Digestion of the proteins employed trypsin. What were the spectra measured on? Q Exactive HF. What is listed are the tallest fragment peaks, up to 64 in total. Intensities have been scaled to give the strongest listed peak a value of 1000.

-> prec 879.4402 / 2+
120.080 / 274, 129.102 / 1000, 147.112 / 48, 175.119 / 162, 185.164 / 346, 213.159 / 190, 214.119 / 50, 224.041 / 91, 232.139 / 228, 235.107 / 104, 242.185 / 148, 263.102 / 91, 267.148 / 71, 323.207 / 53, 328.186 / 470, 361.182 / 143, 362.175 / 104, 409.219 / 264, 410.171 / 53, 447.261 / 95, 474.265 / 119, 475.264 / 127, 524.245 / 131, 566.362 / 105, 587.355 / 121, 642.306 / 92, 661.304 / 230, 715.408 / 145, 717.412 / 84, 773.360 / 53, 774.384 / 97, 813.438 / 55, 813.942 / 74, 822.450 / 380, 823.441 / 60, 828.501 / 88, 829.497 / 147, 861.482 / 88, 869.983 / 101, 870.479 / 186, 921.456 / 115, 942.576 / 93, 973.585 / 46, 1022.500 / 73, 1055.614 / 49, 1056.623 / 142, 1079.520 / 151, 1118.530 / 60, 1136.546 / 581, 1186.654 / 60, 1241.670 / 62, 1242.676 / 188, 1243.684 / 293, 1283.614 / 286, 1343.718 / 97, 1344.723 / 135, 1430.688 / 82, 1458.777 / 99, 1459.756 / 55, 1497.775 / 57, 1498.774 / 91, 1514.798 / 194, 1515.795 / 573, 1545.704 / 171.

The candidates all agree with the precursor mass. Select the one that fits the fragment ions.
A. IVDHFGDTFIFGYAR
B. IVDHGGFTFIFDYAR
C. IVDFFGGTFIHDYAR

Pick C, IVDFFGGTFIHDYAR. b and y ions with a match: 7 for A, 8 for B and 16 for C.

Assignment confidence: confident
Labelled peaks: y1 (175.12), y3 (409.22), y4 (524.25), y5 (661.30), y6 (774.38), y7 (921.46), y8 (1022.50), y9 (1079.52), y10 (1136.55), y11 (1283.61), y11(2+) (642.31), y12 (1430.69), y13 (1545.70), y13(2+) (773.36), b2 (213.16), b3 (328.19), y10-H2O (1118.53), a2 (185.16), DFF internal (410.17), imm F (120.08)
Likely also present: LKGNTGENLLQLLEGR (2+, m/z 877.99): y2 (232.14), b2 (242.19), y3 (361.18), y4 (474.27), y6 (715.41), y9 (1055.61)